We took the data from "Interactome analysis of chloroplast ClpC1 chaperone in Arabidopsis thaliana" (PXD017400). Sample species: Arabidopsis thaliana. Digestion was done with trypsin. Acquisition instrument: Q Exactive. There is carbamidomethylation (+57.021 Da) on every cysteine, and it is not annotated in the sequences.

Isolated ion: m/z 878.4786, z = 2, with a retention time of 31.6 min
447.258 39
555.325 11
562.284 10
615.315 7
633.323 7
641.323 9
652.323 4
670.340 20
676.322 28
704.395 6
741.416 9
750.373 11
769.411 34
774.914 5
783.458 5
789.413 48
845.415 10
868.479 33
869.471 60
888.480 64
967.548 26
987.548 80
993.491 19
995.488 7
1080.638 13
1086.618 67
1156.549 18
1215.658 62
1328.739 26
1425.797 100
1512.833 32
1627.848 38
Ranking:
1. KDSPLEVVVLNDSGGVK - 99%
Calculated mass: 1754.9414 Da
Share of listed intensity explained: 87%
Cleavages seen: 12 of 16
Residues whose order the peaks leave open: S13-K17
Assignments: 1425.797 is y14; 987.548 is y10; 1086.618 is y11; 888.480 is y9; 1215.658 is y12; 869.471 is p-18(2+); 789.413 is y8; 447.258 is y5; 1627.848 is y16; 769.411 is b7; 868.479 is b8; 1512.833 is y15; 676.322 is y7; 967.548 is b9; 1328.739 is y13; 670.340 is b6; 1080.638 is b10; 562.284 is y6; 741.416 is a7; 704.395 is y14-18(2+)